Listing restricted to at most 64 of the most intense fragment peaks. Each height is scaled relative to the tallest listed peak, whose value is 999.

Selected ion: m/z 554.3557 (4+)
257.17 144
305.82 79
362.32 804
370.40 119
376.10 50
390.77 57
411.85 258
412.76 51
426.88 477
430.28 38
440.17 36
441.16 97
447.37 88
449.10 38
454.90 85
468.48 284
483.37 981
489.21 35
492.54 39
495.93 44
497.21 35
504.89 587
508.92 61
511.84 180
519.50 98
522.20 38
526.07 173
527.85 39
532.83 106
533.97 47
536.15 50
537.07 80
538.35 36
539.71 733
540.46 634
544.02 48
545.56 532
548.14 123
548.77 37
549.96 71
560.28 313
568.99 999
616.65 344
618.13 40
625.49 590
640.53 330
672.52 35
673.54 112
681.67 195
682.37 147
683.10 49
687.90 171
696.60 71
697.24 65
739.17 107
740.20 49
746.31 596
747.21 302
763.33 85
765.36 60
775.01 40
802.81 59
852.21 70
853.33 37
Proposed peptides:
  [+229.1629]-IPAEVLILNSIVLPHK[+229.1629] (99%)
Modifications: a TMT 6/10/11-plex tag on the N-terminus and a TMT 6/10/11-plex tag on K16
Formula: C99[13C]8H182N22[15N]2O25
Matched intensity: 51%
Bond coverage: 10 of 15
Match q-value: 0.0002
Organism: Mus musculus
Precursor neutral mass: 2213.394 Da
Assignments: y2++ = 257.17; y4++ = 362.32; y6++ = 468.48; y7++ = 511.84; y9++ = 625.49; y10++ = 682.37; y12+++ = 526.07; b2 = 440.17; b5++ = 370.40; b8++ = 539.71; b12++ = 746.31; b11-H2O++ = 687.90; a3 = 483.37; y8++ or y13+++ = 568.99; b10++ or b4 = 640.53

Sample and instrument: This sample is of Mus musculus origin. Protease for the digest: trypsin. Fragmentation was carried out by CID. Fragment tolerance: 0.5 m/z.